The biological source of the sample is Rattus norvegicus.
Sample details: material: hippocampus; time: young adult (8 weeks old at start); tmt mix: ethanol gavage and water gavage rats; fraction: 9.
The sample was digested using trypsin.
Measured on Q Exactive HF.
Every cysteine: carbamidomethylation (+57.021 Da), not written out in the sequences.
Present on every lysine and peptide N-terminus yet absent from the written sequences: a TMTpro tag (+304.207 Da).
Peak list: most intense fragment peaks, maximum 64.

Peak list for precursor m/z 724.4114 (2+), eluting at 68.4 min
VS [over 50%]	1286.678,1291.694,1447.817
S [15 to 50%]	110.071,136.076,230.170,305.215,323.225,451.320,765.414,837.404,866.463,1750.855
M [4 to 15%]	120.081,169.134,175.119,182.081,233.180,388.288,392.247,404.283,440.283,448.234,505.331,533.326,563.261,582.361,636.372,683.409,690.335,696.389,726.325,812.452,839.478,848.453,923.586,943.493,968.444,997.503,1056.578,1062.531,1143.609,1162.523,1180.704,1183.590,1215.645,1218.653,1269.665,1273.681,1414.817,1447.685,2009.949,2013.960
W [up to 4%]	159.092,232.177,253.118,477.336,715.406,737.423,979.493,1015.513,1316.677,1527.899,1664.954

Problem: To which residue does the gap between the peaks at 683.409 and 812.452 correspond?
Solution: Peak-to-peak difference 129.043; matches glutamate (E), residue mass 129.043.

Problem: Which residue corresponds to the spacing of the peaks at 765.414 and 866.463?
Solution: The peaks are 101.049 apart, matching threonine (T) with residue mass 101.048.

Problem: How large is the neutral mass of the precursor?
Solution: Subtract 1.00728 from the m/z and multiply the result by 2: 1446.808 Da.

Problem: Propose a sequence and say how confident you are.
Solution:
1) SLMETMK [0.99]

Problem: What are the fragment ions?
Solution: 305.22 tag ion, 392.25 b1, 451.32 y1, 477.34 a2, 505.33 b2, 582.36 y2, 636.37 b3, 683.41 y3, 715.41 precursor-H2O^2+, 737.42 a4, 765.41 b4, 812.45 y4, 848.45 b5-H2O, 866.46 b5, 943.49 y5, 979.49 b6-H2O, 997.50 b6, 1056.58 y6, 1447.82 precursor